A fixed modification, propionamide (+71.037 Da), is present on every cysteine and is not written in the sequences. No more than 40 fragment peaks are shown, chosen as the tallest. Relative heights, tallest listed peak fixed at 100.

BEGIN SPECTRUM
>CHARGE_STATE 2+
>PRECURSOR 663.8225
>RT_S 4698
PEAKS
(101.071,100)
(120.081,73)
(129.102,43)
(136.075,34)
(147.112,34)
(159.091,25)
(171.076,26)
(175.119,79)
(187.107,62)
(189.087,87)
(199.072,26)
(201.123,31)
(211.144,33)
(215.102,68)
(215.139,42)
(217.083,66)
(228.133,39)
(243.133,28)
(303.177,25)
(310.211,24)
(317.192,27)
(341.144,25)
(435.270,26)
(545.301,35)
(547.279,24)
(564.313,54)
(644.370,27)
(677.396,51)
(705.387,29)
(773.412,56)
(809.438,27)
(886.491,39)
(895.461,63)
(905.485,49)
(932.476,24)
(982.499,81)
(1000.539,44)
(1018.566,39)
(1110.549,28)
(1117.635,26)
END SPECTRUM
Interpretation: SEQSSMLELFR
Probability correct: 0.99
Could also be: none
Formula: C56H91N15O20S; Monoisotopic mass: 1325.6286 Da; Precursor mass error: +1.4 ppm; Bond coverage: 7 of 10; Source protein: Vacuolar protein sorting-associated protein 53 homolog (VPS53, E1BJW7); Precursor neutral mass: 1325.630 Da
Labelled peaks: 101.07 immonium Q | 189.09 a2 | 982.50 y8 | 175.12 y1 | 120.08 immonium F | 217.08 b2 | 895.46 y7 | 564.31 y4 | 677.40 y5 | 1110.55 y9 | 435.27 y3 | 199.07 b2-H2O
Looks chimeric with: DVLNLEVLEQR [z=2] - 215.10 b2 | 303.18 y2 | 545.30 y4 | 644.37 y5 | 773.41 y6 | 886.49 y7 | 1000.54 y8

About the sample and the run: Taxonomy: Bos taurus. Recorded for this sample: strain: German Holstein; material: kidney cortex and medulla; medium: total mixed ration, 15% crude protein. The digestion used trypsin. Measurements were performed with Q Exactive HF as the instrument.